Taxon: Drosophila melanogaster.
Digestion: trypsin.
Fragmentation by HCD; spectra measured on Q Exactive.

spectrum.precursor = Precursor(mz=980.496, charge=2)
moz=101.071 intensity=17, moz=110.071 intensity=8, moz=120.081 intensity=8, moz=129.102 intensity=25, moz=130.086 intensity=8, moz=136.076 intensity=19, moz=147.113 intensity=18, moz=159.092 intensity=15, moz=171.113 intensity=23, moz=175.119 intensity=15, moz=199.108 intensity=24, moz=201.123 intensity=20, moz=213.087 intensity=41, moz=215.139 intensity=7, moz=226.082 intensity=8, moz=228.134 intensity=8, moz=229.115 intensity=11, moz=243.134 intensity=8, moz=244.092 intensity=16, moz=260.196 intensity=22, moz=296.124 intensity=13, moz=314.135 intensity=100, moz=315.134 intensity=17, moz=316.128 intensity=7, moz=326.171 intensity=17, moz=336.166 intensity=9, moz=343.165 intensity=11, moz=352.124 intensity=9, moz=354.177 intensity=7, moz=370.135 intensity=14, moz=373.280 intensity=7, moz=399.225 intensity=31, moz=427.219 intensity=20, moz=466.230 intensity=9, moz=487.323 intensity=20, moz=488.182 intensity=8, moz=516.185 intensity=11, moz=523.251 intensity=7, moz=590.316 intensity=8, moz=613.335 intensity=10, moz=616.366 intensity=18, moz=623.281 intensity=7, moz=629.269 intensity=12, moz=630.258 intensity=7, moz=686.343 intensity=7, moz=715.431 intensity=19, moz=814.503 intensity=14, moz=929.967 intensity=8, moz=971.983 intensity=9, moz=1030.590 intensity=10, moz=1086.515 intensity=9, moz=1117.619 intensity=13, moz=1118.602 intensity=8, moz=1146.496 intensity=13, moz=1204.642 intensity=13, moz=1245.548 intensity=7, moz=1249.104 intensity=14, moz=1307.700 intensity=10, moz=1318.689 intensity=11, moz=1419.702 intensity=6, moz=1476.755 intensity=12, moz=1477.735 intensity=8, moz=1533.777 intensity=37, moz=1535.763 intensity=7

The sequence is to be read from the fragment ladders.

The precursor appears at m/z 980.496 with charge 2+; its neutral mass is 1958.977 Da.

y ladder (C-terminus first), start = water + proton (19.018):
y1 147.113: +128.095 = K
y2 260.196: +113.083 = L/I
y3 373.280: +113.084 = L/I
y4 487.323: +114.043 = N
y5 616.366: +129.043 = E
y6 715.431: +99.065 = V
y7 814.503: +99.072 = V
y? 1117.619: +303.116 = an open gap
y? 1204.642: +87.023 = S
y? 1318.689: +114.047 = N
y? 1476.755: +158.066 = a gap that could be A + S, or G + T
y? 1533.777: +57.022 = G
Delta mass, final y ion to intact peptide (MH+): 426.21 = an open gap

b series from the N-terminal end, starting value H+ (1.007):
b2 199.108: +198.101 = a gap that could be P + T
b3 314.135: +115.027 = D
b4 427.219: +113.084 = L/I
b? 1146.496: +719.277 = an open gap
b? 1245.548: +99.052 = V

So far the sequence reads (198.101 Da)DLG(158.066 Da)NS(303.116 Da)VVENLLK, with masses in place of the unread parts. L stands for leucine or isoleucine, which have the same mass.

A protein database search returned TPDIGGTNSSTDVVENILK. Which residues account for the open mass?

TP weighs 198.100, for the gap of 198.101.
GT weighs 158.069, for the gap of 158.066.
STD weighs 303.107, for the gap of 303.116.
Calculated mass 1958.980 Da; observed 1958.977 Da.

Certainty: secure, 99%
Peak identities: 129.10 is y(1)-H2O | 130.09 is y(1)-NH3 | 147.11 is y(1) | 171.11 is a(2) | 199.11 is b(2) | 213.09 is PD internal | 226.08 is EN-H2O internal | 228.13 is NI internal | 244.09 is EN internal | 260.20 is y(2) | 296.12 is b(3)-H2O | 314.14 is b(3) | 326.17 is PDI internal | 373.28 is y(3) | 399.23 is a(4) | 427.22 is b(4) | 466.23 is b(5)-H2O | 487.32 is y(4) | 523.25 is b(6)-H2O | 616.37 is y(5) | 715.43 is y(6) | 814.50 is y(7) | 929.97 is y(18)²⁺ | 971.98 is precursor-NH3²⁺ | 1117.62 is y(10) | 1146.50 is b(12) | 1204.64 is y(11) | 1245.55 is b(13) | 1318.69 is y(12) | 1476.76 is y(14) | 1533.78 is y(15)